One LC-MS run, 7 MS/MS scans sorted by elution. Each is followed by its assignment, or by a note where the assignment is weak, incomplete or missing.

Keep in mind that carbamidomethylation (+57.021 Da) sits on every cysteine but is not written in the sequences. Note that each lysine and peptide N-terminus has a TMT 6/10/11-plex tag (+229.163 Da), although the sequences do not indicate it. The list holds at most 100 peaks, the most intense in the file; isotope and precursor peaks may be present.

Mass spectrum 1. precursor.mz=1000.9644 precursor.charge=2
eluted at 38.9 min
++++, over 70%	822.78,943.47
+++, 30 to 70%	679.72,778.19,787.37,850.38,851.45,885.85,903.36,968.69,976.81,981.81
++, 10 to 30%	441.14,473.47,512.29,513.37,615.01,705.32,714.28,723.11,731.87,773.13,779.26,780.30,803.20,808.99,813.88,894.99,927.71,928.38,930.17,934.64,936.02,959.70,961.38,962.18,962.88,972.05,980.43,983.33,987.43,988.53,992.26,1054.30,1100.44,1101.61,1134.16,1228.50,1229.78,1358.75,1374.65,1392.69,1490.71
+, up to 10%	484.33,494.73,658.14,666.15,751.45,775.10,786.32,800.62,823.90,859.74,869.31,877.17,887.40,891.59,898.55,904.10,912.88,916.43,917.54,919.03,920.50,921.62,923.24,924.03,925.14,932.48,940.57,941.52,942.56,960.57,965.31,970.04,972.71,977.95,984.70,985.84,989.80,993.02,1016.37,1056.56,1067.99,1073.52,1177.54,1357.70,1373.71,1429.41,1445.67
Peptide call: GPGAPGLAHLQESQAGS[+79.9663]D (prob. 98%)
Calculated monoisotopic mass: 1999.9203 Da
Share of listed intensity explained: 15%
Protein's organism: Homo sapiens
Explained peaks: y7 (773.13); b3 (441.14); b4 (512.29); b6 (666.15); b8 (850.38); b9 (987.43); b10 (1100.44); b11 (1228.50); b12 (1357.70); y8-98 (803.20); y9-98 (916.43); b17-98^2 (885.85); a4 (484.33); a7 (751.45); b4 M+1 (513.37)

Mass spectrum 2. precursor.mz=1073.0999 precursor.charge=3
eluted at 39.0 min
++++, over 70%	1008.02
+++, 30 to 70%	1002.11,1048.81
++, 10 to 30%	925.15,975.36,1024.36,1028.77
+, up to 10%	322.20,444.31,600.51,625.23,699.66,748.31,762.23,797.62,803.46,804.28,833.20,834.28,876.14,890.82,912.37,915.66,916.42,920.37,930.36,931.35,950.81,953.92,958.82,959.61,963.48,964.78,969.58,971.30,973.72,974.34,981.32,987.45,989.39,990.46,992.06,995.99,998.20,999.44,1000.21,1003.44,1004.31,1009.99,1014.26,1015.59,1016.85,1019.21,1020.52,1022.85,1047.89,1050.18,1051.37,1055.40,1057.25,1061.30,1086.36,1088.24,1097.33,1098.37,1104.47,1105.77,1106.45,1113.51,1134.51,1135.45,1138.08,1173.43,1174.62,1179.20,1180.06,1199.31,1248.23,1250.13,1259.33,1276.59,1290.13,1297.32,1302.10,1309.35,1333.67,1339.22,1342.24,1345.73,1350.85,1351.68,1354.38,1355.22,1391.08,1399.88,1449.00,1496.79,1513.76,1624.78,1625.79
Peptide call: VDSSTNSSPS[+79.9663]PQQS[+79.9663]ESLS[+79.9663]PAHTSDFR (prob. 50%); alternatively VDSSTNSSPS[+79.9663]PQQSES[+79.9663]LS[+79.9663]PAHTSDFR (prob. 40%)
Protein's organism: Homo sapiens
Explained peaks (best match): y2 (322.20); y5 (625.23); y8 (930.36); b7 (920.37); b13 (1624.78); b17^2 (1061.30); b23^2 (1391.08); y9-98 (999.44); y15-18^2 (916.42); b8-18 (989.39); b10-98 (1173.43); b21-98^2 (1248.23); b24-98^2 (1399.88); y16-98^2 or y15^2 (925.15); y17-18^2 or y17-17^2 (1048.81); y17^2 or y18-98^2 (1057.25); y8 M+1 (931.35); b10-98 M+1 (1174.62); b13 M+1 (1625.79)

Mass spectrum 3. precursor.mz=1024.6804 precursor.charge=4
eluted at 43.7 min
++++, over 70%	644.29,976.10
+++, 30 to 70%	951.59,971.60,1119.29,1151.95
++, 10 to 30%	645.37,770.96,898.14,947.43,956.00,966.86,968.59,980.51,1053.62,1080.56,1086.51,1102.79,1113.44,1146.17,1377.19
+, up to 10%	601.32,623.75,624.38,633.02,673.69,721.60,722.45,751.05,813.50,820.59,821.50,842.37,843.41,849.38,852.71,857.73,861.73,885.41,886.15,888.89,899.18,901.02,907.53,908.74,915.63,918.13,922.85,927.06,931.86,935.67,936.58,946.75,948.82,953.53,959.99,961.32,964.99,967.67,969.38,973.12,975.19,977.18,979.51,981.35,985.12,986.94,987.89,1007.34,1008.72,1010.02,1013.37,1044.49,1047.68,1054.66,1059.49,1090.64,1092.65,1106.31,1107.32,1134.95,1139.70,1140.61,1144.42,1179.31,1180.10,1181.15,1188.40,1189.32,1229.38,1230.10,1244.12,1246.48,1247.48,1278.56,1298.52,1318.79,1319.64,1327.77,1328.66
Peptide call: IWDPTPS[+79.9663]HTPAGAAT[+79.9663]PGRGDT[+79.9663]PGHATPGHGGATSS[+79.9663]AR (prob. 5%); alternatively IWDPTPS[+79.9663]HTPAGAAT[+79.9663]PGRGDT[+79.9663]PGHATPGHGGATS[+79.9663]SAR (prob. 5%); alternatively IWDPTPSHT[+79.9663]PAGAAT[+79.9663]PGRGDT[+79.9663]PGHATPGHGGATSS[+79.9663]AR (prob. 5%); alternatively IWDPT[+79.9663]PSHTPAGAAT[+79.9663]PGRGDT[+79.9663]PGHATPGHGGATSS[+79.9663]AR (prob. 5%)
Explained peaks (best match): y5 (601.32); y10 (980.51); y16^2 (770.96); y19^2 (947.43); y22^2 (1102.79); y33^3 (1119.29); y34^3 (1151.95); b3 (644.29); b5 (842.37); y11-98 (979.51); y12-98 (1080.56); b3 M+1 (645.37); y10 M+1 (981.35)

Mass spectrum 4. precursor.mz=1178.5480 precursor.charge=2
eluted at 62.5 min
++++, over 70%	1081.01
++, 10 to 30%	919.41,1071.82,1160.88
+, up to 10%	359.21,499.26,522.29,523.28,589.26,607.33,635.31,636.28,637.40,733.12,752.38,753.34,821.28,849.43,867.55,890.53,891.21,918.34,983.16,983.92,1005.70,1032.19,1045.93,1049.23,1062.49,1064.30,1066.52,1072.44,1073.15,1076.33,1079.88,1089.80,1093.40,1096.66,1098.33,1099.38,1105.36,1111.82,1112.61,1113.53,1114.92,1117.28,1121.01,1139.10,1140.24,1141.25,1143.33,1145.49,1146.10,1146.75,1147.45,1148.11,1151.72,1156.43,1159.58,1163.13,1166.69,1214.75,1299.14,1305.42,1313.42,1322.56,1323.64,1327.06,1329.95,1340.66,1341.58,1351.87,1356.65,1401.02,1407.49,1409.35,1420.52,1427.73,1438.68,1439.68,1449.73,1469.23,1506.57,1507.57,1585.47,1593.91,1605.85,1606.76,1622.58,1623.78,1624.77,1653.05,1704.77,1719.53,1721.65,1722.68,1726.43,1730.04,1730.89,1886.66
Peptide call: EYIPGQ[+0.9840]PPLSQS[+79.9663]SDSSPTR (prob. 55%)
Explained peaks: y12 (1341.58); y13 (1438.68); y15 (1624.77); y16 (1721.65); b2 (522.29); b3 (635.31); y11-98 (1146.75); y13-98 (1340.66); y15-18 (1606.76); y16-98 (1623.78); b2 M+1 (523.28)

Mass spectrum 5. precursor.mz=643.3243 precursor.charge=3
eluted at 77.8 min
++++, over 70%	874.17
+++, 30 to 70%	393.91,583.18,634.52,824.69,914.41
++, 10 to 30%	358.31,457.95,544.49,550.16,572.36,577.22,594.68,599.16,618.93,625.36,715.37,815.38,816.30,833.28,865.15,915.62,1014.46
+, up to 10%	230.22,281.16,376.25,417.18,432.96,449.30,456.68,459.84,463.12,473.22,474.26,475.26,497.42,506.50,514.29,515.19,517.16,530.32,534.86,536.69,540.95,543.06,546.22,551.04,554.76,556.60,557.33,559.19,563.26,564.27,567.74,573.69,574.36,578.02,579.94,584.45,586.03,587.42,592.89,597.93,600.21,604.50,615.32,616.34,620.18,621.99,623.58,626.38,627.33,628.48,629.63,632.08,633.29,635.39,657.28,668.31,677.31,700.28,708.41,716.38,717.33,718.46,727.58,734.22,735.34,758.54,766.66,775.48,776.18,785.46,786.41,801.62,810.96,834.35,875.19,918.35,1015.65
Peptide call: IDSVAAQPTATS[+79.9663]PVVY (prob. 40%); alternatively IDSVAAQPT[+79.9663]ATSPVVY (prob. 20%); alternatively IDSVAAQPTAT[+79.9663]SPVVY (prob. 20%)
Explained peaks (best match): y2 (281.16); y7 (816.30); y9 (1014.46); b5 (715.37); b5^2 (358.31); b6 (786.41); b6^2 (393.91); b7 (914.41); b7^2 (457.95); b14^2 (824.69); b15^2 (874.17); y5-98 (546.22); b8-18^2 (497.42); b10-18^2 (583.18); b14-18^2 (815.38); b15-18^2 (865.15); b5 M+1 (716.38); y9 M+1 (1015.65)

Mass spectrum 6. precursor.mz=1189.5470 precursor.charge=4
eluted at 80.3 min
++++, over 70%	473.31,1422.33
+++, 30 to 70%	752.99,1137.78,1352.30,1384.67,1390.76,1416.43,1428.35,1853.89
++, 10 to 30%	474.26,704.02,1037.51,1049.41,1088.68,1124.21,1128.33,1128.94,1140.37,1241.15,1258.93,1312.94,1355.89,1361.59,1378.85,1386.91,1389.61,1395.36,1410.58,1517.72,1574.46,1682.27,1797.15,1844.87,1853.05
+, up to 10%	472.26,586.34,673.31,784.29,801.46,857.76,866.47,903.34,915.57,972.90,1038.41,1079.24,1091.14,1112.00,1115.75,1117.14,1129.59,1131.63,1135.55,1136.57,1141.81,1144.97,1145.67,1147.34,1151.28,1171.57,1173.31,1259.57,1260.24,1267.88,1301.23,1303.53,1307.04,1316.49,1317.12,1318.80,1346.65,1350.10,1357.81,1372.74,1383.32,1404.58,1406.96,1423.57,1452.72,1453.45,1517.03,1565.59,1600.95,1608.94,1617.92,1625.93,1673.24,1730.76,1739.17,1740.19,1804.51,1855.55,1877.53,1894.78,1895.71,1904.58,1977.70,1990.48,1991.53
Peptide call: YVES[+79.9663]DDEKPLDDETVNEDASNENSENDITM[+15.9949]QSLPK picked at isotope +1 (prob. 90%); alternatively Y[+79.9663]VESDDEKPLDDETVNEDASNENSENDITM[+15.9949]QSLPK picked at isotope +1 (prob. 5%)
Calculated monoisotopic mass: 4753.1570 Da
Share of listed intensity explained: 40%
Protein's organism: Homo sapiens
Explained peaks (best match): y2 (473.31); y3 (586.34); y4 (673.31); y20^2 (1241.15); y27^2 (1625.93); y32^3 (1378.85); b5 (903.34); b7 (1147.34); b8^2 (752.99); b11^2 (915.57); b12^2 (972.90); b13^2 (1037.51); b15^2 (1137.78); b17^2 (1258.93); b18^2 (1316.49); b19^2 (1352.30); b21^2 (1452.72); b23^2 (1574.46); b24^2 (1617.92); b25^2 (1682.27); b26^2 (1739.17); b27^2 (1797.15); b30^2 (1977.70); b8-98^2 (704.02); b11-98^2 (866.47); b15-98^2 (1088.68); b18-98^2 (1267.88); b20-98^2 (1346.65); b20-18^2 (1386.91); b25-18^2 (1673.24); b7-98 or y7 (1049.41); y28^2 or b28-98^2 (1804.51)

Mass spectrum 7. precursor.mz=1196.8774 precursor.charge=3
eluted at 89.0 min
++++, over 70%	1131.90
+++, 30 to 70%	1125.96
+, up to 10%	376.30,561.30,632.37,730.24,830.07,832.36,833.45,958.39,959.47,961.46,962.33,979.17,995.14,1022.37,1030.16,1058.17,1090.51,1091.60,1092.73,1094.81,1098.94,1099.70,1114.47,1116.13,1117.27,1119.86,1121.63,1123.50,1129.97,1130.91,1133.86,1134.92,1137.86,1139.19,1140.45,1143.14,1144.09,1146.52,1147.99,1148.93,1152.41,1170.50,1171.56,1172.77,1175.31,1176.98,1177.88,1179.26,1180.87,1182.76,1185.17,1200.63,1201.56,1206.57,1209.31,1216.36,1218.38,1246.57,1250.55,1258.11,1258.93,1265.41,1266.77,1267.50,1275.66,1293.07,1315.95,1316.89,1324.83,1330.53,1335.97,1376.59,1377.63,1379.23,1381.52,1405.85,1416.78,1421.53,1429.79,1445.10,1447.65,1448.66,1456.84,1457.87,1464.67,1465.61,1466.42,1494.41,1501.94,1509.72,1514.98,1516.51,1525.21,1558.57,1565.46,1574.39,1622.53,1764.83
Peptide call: DSQGLLDSSLMAS[+79.9663]GTASRS[+79.9663]EDEESLAGQK picked at isotope +1 (prob. 20%); alternatively DSQGLLDSSLMAS[+79.9663]GTAS[+79.9663]RSEDEESLAGQK picked at isotope +1 (prob. 15%); alternatively DSQGLLDSSLMASGTAS[+79.9663]RS[+79.9663]EDEESLAGQK picked at isotope +1 (prob. 15%); alternatively DSQGLLDSSLMAS[+79.9663]GT[+79.9663]ASRSEDEESLAGQK picked at isotope +1 (prob. 10%)
Explained peaks (best match): y3 (561.30); y6 (832.36); y8 (1090.51); b7 (958.39); y19-98^2 (1123.50); y22-98^2 (1266.77); b20-98^2 (1143.14); y8 M+1 (1091.60)

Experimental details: The biological material was derived from Homo sapiens. The study examines how short (3 h) amino acid withdrawal remodels the phosphoproteome of cytosolic and nuclear fractions of HEK293T cells. Fractionated samples from fed and starved cells were combined by TMT labelling, enriched for phosphopeptides and split into high-pH fractions. Sample conditions: strain: HEK293T; material: cells; extract: phosphopeptide enrichment (Fe-NTA); fraction: 4. Proteolysis: trypsin. Fragmentation was carried out by CID, with Orbitrap Fusion Lumos as the instrument. Fragment masses are of low resolution, good to about 0.5 m/z.